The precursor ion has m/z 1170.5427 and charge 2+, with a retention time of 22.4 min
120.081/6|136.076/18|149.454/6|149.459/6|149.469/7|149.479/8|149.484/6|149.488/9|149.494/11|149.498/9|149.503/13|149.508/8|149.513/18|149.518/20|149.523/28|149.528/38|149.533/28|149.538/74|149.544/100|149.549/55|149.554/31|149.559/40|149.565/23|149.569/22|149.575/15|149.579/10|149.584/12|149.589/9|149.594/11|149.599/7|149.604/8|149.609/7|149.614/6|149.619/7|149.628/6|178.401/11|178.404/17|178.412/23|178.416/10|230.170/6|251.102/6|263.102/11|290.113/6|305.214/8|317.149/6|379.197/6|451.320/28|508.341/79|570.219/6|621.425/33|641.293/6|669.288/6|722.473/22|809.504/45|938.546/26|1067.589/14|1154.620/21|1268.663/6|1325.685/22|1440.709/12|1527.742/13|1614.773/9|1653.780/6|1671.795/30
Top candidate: FDYSGVGSSDGNSEESTLGK[TMTpro] [high, 99%]
Modified residues: a TMTpro tag on K20; Theoretical neutral mass: 2339.0726 Da; Explained intensity: 36%; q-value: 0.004; Protein match: Palmitoyl-protein thioesterase ABHD10, mitochondrial (ABHD10, Q9NUJ1); Measured neutral mass: 2339.071 Da; Residues whose order the peaks leave open: F1-D2, Y3-G5
Assigned peaks:
120.081/6 = Imm-F|136.076/18 = Imm-Y|149.454/6 = unknown|149.459/6 = unknown|149.469/7 = unknown|149.479/8 = unknown|149.484/6 = unknown|149.488/9 = unknown|149.494/11 = unknown|149.498/9 = unknown|149.503/13 = unknown|149.508/8 = unknown|149.513/18 = unknown|149.518/20 = unknown|149.523/28 = unknown|149.528/38 = unknown|149.533/28 = unknown|149.538/74 = unknown|149.544/100 = unknown|149.549/55 = unknown|149.554/31 = unknown|149.559/40 = unknown|149.565/23 = unknown|149.569/22 = unknown|149.575/15 = unknown|149.579/10 = unknown|149.584/12 = unknown|149.589/9 = unknown|149.594/11 = unknown|149.599/7 = unknown|149.604/8 = unknown|149.609/7 = unknown|149.614/6 = unknown|149.619/7 = unknown|149.628/6 = unknown|178.401/11 = unknown|178.404/17 = unknown|178.412/23 = unknown|178.416/10 = unknown|230.170/6 = unknown|251.102/6 = unknown|263.102/11 = b2+|290.113/6 = unknown|305.214/8 = intact tag|317.149/6 = unknown|379.197/6 = unknown|451.320/28 = y1+|508.341/79 = y2+|570.219/6 = b5+|621.425/33 = y3+|641.293/6 = a6+|669.288/6 = b6+|722.473/22 = y4+|809.504/45 = y5+|938.546/26 = y6+|1067.589/14 = y7+|1154.620/21 = y8+|1268.663/6 = y9+|1325.685/22 = y10+|1440.709/12 = y11+|1527.742/13 = y12+|1614.773/9 = y13+|1653.780/6 = y14-H2O+|1671.795/30 = y14+

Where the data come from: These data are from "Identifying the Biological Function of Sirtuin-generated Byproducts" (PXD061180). Sample origin: Homo sapiens. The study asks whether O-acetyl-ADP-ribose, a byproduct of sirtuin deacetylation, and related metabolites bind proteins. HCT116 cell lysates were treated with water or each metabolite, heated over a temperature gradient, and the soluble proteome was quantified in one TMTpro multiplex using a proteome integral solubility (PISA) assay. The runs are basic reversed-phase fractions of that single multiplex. Experimental condition: strain: HCT116; material: cell lysate; extract: soluble fraction after 48-58 °C heat gradient; multiplexed treatments: water control, O-acetyl-ADP-ribose, ADP-ribose, nicotinamide, NAD, AMP (1 mM each). Enzyme: trypsin. Run on Orbitrap Fusion Lumos, fragmented with HCD.